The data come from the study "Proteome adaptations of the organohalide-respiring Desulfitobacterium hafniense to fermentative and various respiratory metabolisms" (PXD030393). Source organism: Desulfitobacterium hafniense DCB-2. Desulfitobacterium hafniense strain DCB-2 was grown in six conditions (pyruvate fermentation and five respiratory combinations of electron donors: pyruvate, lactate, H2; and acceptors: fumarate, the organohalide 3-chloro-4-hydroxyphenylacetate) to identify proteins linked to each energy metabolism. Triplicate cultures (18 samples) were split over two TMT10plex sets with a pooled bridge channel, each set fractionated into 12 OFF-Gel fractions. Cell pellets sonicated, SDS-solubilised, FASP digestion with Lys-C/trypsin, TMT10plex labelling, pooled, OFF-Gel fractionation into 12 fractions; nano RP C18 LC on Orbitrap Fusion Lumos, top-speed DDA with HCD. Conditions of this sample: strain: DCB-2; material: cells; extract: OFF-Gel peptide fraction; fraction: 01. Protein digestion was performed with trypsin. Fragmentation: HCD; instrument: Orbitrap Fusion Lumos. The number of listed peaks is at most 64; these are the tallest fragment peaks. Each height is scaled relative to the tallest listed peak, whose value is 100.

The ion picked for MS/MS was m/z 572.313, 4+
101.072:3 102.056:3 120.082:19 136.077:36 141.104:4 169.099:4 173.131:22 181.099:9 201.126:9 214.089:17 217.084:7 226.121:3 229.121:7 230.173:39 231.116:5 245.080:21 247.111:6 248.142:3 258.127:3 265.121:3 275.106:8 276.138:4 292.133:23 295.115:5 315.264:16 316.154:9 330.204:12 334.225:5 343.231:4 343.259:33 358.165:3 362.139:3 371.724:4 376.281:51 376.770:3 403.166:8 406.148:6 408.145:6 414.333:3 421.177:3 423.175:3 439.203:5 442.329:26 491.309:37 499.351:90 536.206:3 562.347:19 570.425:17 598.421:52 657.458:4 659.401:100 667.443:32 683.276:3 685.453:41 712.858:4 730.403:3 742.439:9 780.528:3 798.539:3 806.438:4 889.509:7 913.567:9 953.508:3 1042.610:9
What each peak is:
| m/z | ion |
|---|---|
| 659.401 | y4 |
| 499.351 | b3 |
| 598.421 | b4 |
| 376.281 | y1 |
| 685.453 | b5 |
| 230.173 | intact tag |
| 491.309 | y2 |
| 136.077 | imm(Y) |
| 343.259 | b1 |
| 667.443 | b5-H2O |
| 442.329 | b2 |
| 292.133 | internal YQ |
| 173.131 | internal SL-CO |
| 245.080 | internal DE |
| 562.347 | y3 |
| 120.082 | imm(F) |
| 570.425 | a4 |
| 315.264 | a1 |
| 330.204 | y4++ |
| 913.567 | b7 |
| 201.126 | internal SL |
| 742.439 | y5-CH4SO |
| 316.154 | internal SLD |
| 1042.610 | b8 |
| 403.166 | internal EYQ-H2O |
| 229.121 | internal LD |
| 889.509 | y6-CH4SO |
| 217.084 | internal DE-CO |
| 408.145 | internal DEY |
| 295.115 | internal FM[Oxidation] |
| 439.203 | internal YQF |
| 657.458 | a5 |
| 141.104 | internal PA-CO |
| 276.138 | internal QF |
| 806.438 | y5 |
| 169.099 | internal PA |
| 414.333 | a2 |
| 536.206 | internal DEYQ |
| 798.539 | b6 |
| 101.072 | imm(Q) |
| 358.165 | internal LDE |
| 423.175 | internal QFM[Oxidation] |
| 248.142 | internal QF-CO |
| 953.508 | y6 |
| 780.528 | b6-H2O |
| 421.177 | internal EYQ |
| 102.056 | imm(E) |
Peptide call: [TMT6plex]-IVGVSLDEYQFM[Oxidation]PADK[TMT6plex] [99%]
Chemical formula: C98[13C]8H166N20[15N]2O31S
Calculated mass: 2285.2019 Da
Intensity explained: 90%
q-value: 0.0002
From protein: Uncharacterized protein (Dhaf_3720, B8FRH6)
Protein positions: 63-78
Taxon: Desulfitobacterium hafniense
Neutral mass: 2285.223 Da
Residues the ladder does not order: Y9-Q10